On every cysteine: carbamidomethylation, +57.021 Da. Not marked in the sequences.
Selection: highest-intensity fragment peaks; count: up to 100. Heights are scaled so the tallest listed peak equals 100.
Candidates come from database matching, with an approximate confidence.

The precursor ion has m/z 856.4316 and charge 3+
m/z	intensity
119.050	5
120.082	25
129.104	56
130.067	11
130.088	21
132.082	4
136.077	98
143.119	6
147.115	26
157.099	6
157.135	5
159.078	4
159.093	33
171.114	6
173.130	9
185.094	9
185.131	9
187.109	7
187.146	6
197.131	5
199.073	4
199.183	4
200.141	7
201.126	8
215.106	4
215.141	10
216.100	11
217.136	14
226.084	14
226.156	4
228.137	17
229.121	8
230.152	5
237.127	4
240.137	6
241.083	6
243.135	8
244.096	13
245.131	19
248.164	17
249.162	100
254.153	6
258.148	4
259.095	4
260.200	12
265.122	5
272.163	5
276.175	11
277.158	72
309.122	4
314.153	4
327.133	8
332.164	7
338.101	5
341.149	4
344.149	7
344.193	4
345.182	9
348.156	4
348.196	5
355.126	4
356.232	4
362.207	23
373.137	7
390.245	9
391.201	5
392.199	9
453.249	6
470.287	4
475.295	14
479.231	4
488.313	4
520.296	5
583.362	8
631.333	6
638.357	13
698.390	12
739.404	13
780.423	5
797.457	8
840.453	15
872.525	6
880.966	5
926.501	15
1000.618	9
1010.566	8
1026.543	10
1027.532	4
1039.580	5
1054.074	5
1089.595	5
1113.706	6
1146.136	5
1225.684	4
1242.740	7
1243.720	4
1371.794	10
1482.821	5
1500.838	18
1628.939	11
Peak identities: 147.115: y1 +K, 248.164: y2 +T, 362.207: y3 +N, 475.295: y4 +L, 638.357: y5 +Y, 739.404: y6 +T, 840.453: y7 +T, 1026.543: y8 +W, 356.232: b3 +KNL, 583.362: b5 +NI, 698.390: b6 +D, 797.457: b7 +V, 926.501: b8 +E, 1039.580: b9 +L, 520.296: b9++, 129.104: y1-H2O, 130.088: y1-NH3, 230.152: y2-H2O, 344.193: y3-H2O, 345.182: y3-NH3, 453.249: b4-NH3, 780.423: b7-NH3, 344.149: int DVE, 355.126: int ENE-H2O, 373.137: int ENE, 391.201: int YLN, 136.077: immonium Y, 159.093: immonium W, 1027.532: y8 iso1
Match: KNLNIDVELENEEWTTYLNTK selected as M+1
Chance of being right: 50%
Not ruled out: KNLNIDVELEN(deam)EEWTTYLNTK 40%
Precursor neutral mass: 2566.273 Da (M+1 peak)

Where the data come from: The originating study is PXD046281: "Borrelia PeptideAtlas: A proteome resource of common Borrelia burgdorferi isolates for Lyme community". This sample is of Borreliella burgdorferi origin. Sample details: strain: B31; time: stationary phase; method: Q Exactive.